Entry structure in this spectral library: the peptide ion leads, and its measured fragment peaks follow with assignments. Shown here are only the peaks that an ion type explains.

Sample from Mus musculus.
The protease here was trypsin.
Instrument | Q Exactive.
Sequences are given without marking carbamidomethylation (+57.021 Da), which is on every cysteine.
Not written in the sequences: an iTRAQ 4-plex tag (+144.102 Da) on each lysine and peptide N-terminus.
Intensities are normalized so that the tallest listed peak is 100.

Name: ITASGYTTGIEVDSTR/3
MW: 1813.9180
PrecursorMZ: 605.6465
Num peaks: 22
136.076 100 Y immonium
145.108 43 intact tag
158.092 10 y1-NH3
175.119 52 y1
230.198 9 a1
258.193 15 b1
345.189 6 y3-H2O
359.240 7 b2
363.198 34 y3
430.278 12 b3
478.226 21 y4
499.300 8 b4-H2O
517.311 13 b4
556.322 20 b5-H2O
574.332 34 b5
577.293 29 y5
706.337 40 y6
709.401 16 a6
737.396 17 b6
819.420 25 y7
876.442 31 y8
977.489 15 y9
Match confidence: confident, 99%

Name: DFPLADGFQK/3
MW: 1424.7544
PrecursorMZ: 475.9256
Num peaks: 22
101.071 5 Q immonium
120.081 100 F immonium
145.109 19 intact tag
187.071 5 internal-AD
201.627 7 y2-NH3²⁺
260.136 20 b1
291.215 98 y1
320.124 4 internal-DGF
379.210 7 a2
401.263 21 y2-H2O
402.246 59 y2-NH3
407.204 76 b2
419.273 29 y2
504.257 24 b3
566.343 8 y3
589.347 14 a4
617.342 48 b4
623.363 13 y4
688.379 8 b5
738.390 9 y5
803.409 6 b6
860.425 5 b7
Match confidence: confident, 99%